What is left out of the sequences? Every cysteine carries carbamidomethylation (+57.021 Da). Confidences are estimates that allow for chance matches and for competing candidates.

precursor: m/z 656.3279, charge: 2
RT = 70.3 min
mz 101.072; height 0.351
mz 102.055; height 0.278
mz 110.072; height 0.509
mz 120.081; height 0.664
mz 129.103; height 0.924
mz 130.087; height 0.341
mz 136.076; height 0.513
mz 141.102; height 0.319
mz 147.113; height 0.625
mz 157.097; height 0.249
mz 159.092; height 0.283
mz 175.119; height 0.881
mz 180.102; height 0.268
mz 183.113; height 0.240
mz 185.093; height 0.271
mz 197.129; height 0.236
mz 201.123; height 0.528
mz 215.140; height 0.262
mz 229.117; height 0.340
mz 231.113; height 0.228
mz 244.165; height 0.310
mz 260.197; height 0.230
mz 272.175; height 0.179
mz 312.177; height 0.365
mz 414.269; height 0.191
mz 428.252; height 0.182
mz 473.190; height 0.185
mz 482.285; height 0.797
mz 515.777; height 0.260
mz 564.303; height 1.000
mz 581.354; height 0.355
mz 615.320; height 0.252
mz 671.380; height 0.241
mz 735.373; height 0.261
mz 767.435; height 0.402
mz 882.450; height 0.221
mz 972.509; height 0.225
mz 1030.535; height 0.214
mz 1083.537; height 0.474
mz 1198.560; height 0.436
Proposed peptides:
#1 IDGGSDWVGIHR [0.99]
Formula: C57H86N18O18
Precursor mass error: +3.4 ppm
Explained intensity: 37%
Bond coverage: 8 of 11
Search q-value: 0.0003
Species: Caenorhabditis elegans
Observed mass: 1310.641 Da
Interpreted peaks: {"y1": 175.119, "y2": 312.177, "y4": 482.285, "y5": 581.354, "y6": 767.435, "y7": 882.450, "y10": 1083.537, "y11": 1198.560, "b2": 229.117, "a2": 201.123, "imm H": 110.072, "imm W": 159.092}

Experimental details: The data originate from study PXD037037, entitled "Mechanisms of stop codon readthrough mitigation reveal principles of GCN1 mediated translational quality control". Species listed for the study: Caenorhabditis elegans and Homo sapiens. Worm lysates were used for GFP-Trap or UV-crosslinked biotinylated-probe mRNA pull-down. Bound proteins were digested on-bead with the iST kit (trypsin) and measured label-free on a Q Exactive HF. Digest: trypsin. Measured on Q Exactive HF (HCD).